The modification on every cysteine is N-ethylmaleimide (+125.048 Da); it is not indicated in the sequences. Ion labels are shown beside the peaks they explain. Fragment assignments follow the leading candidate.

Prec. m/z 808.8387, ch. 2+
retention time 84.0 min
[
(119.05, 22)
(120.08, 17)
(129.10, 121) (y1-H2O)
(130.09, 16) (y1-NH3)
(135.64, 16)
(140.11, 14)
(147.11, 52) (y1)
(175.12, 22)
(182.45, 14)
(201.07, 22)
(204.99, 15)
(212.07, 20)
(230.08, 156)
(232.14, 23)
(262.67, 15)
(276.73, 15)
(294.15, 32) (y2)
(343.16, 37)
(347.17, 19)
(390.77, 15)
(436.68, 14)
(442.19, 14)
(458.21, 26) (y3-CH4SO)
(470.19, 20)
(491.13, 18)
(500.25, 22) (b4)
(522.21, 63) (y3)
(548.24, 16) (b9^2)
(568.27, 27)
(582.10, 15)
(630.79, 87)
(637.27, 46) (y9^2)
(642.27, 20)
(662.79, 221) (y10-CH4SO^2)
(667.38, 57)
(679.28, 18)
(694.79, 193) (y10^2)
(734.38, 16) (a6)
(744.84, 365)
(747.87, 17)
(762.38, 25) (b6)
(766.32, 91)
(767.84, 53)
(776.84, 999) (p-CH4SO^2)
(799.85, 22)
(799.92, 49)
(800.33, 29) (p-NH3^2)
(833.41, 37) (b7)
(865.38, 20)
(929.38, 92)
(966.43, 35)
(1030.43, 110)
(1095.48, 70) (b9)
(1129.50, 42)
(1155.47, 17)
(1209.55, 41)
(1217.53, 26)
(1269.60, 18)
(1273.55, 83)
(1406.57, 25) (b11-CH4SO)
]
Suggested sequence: LDDRVYAM(+15.99)DCM(+15.99)K, probability 99%
PTMs: oxidation on M8 and oxidation on M11; Molecular formula: C66H105N17O24S3; Precursor error: -3.2 ppm; Bond coverage: 8 of 11; Observed mass: 1615.663 Da
Probable co-eluting peptide: DNLGSVTYSAM(+15.99)NDGR/2 at m/z 808.35, with y1 175.12, b2 230.08, y2 232.14, b3 343.16, y3 347.17, y6 679.28, y7 766.32, y8 929.38, y9 1030.43, y10 1129.50, y12 1273.55

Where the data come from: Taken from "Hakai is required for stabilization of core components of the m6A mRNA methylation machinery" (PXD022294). This one is from Drosophila melanogaster. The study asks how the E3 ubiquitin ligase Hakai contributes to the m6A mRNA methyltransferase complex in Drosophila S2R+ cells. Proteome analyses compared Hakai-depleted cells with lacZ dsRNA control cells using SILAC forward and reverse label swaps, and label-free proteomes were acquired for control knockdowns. Experimental condition: strain: S2R+; material: cells; genotype: control knockdown (lacZ dsRNA). Enzyme: trypsin. Run on Q Exactive Plus, fragmented with HCD.